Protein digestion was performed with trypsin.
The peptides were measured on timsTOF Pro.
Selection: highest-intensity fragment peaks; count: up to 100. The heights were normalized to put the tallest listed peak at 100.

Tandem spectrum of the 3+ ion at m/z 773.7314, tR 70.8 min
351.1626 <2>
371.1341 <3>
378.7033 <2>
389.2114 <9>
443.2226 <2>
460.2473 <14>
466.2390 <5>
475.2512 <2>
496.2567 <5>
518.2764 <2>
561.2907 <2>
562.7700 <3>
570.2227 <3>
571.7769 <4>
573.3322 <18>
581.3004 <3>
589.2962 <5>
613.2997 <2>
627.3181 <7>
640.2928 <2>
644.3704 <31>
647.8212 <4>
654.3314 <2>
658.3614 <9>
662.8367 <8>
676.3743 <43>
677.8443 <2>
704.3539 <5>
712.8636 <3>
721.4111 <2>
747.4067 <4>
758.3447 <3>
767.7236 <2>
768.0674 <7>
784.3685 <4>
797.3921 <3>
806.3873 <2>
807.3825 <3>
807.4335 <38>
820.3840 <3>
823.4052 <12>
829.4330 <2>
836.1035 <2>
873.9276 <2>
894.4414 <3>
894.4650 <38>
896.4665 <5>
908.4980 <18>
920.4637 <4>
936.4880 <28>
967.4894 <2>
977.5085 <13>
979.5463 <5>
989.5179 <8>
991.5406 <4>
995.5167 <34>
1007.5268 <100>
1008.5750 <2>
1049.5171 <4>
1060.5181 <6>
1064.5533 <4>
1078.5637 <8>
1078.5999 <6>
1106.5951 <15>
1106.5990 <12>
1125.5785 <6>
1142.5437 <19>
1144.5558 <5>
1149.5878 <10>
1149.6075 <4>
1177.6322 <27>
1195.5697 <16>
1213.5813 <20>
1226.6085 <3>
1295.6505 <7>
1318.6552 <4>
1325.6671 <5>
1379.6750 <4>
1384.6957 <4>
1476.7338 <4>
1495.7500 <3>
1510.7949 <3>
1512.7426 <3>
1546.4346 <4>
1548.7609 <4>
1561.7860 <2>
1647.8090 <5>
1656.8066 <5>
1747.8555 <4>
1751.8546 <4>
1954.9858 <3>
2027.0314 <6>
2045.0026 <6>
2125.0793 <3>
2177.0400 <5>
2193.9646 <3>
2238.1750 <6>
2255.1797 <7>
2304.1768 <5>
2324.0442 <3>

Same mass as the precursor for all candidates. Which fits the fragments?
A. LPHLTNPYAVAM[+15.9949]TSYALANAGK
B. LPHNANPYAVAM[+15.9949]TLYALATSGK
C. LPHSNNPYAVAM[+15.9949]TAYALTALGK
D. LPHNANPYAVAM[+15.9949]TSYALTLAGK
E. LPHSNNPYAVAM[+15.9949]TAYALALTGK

Option: A; peptide: LPHLTNPYAVAM[+15.9949]TSYALANAGK.

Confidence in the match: very high
Annotated peaks:
b_9 1007.5268
b_6 676.3743
y_8 807.4335
y_9 894.4650
y_10 995.5167
y_7 644.3704
b_8 936.4880
b_11 1177.6322
y_12 1213.5813
y_11 1142.5437
y_6 573.3322
a_8 908.4980
y_12-H2O 1195.5697
y_5 460.2473
y_10-H2O 977.5085
b_10 1106.5990
y_12-CH4SO 1149.5878
b_6-H2O 658.3614
y_4 389.2114
b_9-H2O 989.5179
b_12^2+ 662.8367
b_19 2045.0026
a_10 1078.5999
int. HLTN 466.2390
b_13-H2O^2+ 704.3539
y_11^2+ 571.7769
y_13-H2O^2+ 647.8212
b_20-H2O^2+ 1049.5171
b_14 1512.7426
y_11-H2O^2+ 562.7700
parent-H2O^3+ 767.7236
y_5-NH3 443.2226
b_7-NH3^2+ 378.7033
b_16^2+ 873.9276